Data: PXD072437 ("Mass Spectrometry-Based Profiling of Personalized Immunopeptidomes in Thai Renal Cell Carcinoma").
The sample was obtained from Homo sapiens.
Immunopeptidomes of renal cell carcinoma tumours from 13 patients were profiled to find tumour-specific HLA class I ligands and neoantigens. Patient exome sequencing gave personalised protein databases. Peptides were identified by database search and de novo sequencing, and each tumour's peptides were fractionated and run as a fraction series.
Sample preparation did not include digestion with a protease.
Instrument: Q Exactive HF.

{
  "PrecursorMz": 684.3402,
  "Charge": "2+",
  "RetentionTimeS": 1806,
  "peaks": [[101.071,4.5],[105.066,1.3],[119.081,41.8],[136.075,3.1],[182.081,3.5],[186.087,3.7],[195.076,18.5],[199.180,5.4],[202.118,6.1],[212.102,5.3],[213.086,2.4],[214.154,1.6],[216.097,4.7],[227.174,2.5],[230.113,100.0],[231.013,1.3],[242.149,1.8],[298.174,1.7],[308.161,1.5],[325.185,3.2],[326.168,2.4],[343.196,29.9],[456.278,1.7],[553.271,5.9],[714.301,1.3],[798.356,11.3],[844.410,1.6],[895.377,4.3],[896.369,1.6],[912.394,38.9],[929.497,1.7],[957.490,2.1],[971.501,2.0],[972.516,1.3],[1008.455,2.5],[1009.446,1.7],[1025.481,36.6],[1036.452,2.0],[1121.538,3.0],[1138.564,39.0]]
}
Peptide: TQLLNNMRSQY 0.99
Formula: C57H94N18O19S
Share of listed intensity explained: 79%
Bonds covered: 7 of 10
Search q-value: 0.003
Protein match: Keratin, type I cytoskeletal 10 (KRT10, P13645)
Residues: 315-325
Order not fixed by the main ion series: T1-Q2, N6-M7, S9-Q10
Ions assigned: 101.071 [imm. Q], 136.075 [imm. Y], 182.081 [y1], 199.180 [internal-LL-CO], 202.118 [a2], 212.102 [b2-H2O], 213.086 [b2-NH3], 214.154 [internal-QL-CO], 216.097 [internal-SQ], 227.174 [internal-LL], 230.113 [b2], 242.149 [internal-QL], 325.185 [b3-H2O], 326.168 [b3-NH3], 343.196 [b3], 456.278 [b4], 553.271 [y4], 798.356 [y6], 895.377 [y7-NH3], 912.394 [y7], 971.501 [b8], 1008.455 [y8-NH3], 1025.481 [y8], 1121.538 [y9-NH3], 1138.564 [y9]